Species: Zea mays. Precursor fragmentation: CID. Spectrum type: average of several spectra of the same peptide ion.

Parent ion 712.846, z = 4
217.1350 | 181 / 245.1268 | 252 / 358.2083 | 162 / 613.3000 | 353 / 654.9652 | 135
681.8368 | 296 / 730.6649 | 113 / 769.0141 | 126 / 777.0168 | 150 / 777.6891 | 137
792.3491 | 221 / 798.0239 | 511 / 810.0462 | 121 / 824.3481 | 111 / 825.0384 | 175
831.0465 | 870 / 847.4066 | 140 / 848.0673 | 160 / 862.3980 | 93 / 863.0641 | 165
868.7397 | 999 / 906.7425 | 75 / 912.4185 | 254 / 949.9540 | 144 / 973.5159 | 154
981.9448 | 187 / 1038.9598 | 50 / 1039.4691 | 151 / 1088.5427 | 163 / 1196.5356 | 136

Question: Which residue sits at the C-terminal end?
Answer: That is arginine (R).

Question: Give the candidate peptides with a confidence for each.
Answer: {"LMIVSDLDHTM[+15.9949]VDHHDEENLSLLR": "high"}

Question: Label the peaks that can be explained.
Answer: {"973.5159": "y8+", "1088.5427": "y9+", "613.3000": "y10++", "681.8368": "y11++", "862.3980": "y14++", "1038.9598": "y17++", "730.6649": "y18+++", "769.0141": "y19+++", "1196.5356": "y20++", "798.0239": "y20+++", "831.0465": "y21+++", "868.7397": "y22+++", "912.4185": "y23+++", "245.1268": "b2+", "358.2083": "b3+", "217.1350": "a2+"}

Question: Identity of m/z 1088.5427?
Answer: At m/z 1088.5427: y9+, corresponding to the last 9 residues (DEENLSLLR), charge 1+.